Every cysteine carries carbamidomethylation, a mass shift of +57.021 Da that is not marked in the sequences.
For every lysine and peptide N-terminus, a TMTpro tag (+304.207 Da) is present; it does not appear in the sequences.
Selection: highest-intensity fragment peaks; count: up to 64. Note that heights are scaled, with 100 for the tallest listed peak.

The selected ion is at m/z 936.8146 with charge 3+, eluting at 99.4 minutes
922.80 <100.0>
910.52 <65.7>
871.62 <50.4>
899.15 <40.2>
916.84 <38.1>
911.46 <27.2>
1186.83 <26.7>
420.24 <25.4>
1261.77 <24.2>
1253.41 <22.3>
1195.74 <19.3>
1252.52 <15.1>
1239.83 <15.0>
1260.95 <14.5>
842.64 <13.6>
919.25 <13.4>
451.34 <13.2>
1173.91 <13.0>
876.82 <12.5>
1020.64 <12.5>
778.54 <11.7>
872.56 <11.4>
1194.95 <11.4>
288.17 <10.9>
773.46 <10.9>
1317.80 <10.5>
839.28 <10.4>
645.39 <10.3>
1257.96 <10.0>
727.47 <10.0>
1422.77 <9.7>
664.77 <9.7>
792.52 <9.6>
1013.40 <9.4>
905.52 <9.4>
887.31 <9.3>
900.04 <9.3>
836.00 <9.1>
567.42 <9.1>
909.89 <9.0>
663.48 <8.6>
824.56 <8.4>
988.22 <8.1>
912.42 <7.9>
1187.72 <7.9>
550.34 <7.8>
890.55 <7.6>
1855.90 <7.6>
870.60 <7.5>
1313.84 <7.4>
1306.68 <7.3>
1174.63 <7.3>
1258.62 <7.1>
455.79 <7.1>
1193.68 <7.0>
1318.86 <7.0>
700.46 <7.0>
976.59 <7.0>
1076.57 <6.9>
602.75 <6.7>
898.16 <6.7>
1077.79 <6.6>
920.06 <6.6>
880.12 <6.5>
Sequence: DPPIYSVGAFEN[+0.9840]FRHQLEDLR
Estimated confidence: leaning
Runners-up: DPPIYSVGAFENFR[+0.9840]HQLEDLR (doubtful)
The peaks do not settle the modification site.
Fragment matches, taking the likeliest candidate:
288.17 → y2
420.24 → b1
455.79 → y7 2+
567.42 → b8 2+
645.39 → y5
664.77 → y10 2+
727.47 → b4
773.46 → y6
871.62 → b13 2+
890.55 → b5
910.52 → y7
911.46 → y7 M+1
916.84 → y15 2+
1076.57 → b7
1194.95 → y20 2+ or b18-H2O 2+
1252.52 → b19-H2O 2+ or b19-NH3 2+
1260.95 → b19 2+
1317.80 → b20 2+

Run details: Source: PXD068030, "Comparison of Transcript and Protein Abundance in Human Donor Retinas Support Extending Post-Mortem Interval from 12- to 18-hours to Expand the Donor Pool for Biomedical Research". Source organism: Homo sapiens. Sample details: material: retina (macular punch inferior to fovea); mixed in multiplex: post-mortem interval 12 h and 18 h, 7 donors; fraction: high pH fraction 25% acetonitrile. Protease: trypsin. Fragmentation by CID; spectra measured on Orbitrap Eclipse. Fragments were measured at unit resolution, so match them within 0.5 m/z.